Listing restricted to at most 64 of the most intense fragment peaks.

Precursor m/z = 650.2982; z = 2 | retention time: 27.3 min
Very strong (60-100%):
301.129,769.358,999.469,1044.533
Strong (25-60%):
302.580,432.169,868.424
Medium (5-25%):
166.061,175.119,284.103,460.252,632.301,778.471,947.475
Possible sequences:
  YHMVHGDDVAR, 99%
Mods: none
Elemental formula: C55H82N18O17S
Calculated mass: 1298.5826 Da
Precursor mass error: -0.6 ppm
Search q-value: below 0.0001
Neutral mass: 1298.582 Da
Ions assigned:
y1	175.119
y4	460.252
y6	632.301
y7	769.358
y8	868.424
y9	999.469
b2	301.129
b3	432.169

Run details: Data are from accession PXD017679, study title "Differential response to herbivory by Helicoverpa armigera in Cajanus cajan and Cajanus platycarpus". Source species: Cajanus cajan. Experimental condition: material: leaf. The proteins underwent trypsin digestion. Acquisition instrument: Q Exactive HF.